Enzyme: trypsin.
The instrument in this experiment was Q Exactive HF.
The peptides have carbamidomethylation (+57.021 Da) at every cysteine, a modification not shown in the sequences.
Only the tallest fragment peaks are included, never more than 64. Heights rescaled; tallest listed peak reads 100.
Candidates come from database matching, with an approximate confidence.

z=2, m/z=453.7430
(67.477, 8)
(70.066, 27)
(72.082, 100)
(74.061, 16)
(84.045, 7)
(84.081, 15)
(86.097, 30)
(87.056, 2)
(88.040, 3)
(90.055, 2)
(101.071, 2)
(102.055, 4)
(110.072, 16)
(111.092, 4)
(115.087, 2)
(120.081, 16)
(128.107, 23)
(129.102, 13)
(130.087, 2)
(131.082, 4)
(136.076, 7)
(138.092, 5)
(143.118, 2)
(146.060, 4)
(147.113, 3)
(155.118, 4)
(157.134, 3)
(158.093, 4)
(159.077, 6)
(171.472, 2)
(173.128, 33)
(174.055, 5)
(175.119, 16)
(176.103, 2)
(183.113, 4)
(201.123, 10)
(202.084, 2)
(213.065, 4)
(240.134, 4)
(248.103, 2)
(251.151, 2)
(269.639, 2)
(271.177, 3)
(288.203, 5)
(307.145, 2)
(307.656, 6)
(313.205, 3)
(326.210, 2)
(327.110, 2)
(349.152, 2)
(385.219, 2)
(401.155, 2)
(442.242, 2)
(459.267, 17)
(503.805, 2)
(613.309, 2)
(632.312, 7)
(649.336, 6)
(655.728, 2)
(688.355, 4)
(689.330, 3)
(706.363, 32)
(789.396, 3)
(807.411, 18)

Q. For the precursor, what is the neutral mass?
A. M = (m/z − 1.00728) × 2 = 905.471 Da.

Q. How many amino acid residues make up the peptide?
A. It contains 8 residues.

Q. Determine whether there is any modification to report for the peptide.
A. Yes, it bears oxidation to kynurenine on W4.

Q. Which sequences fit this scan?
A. VTGW[Trp->Kynurenin]GNLR
ID confidence: 0.90
Other candidates: none

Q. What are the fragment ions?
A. y1 175.119, y2 288.203, y4 459.267, y5 649.336, y6 706.363, y7 807.411, b2 201.123, y1-17 158.093, y2-17 271.177, y3-17 385.219, y4-17 442.242, y5-17 632.312, y6-17 689.330, y7-18 789.396, b2-18 183.113, b3-18 240.134, a2 173.128, TG-28 internal 131.082, TG internal 159.077, GW[Trp->Kynurenin] internal 248.103, TGW[Trp->Kynurenin] internal 349.152, Imm-V 72.082, Imm-T 74.061, Imm-L/I 86.097, Imm-N 87.056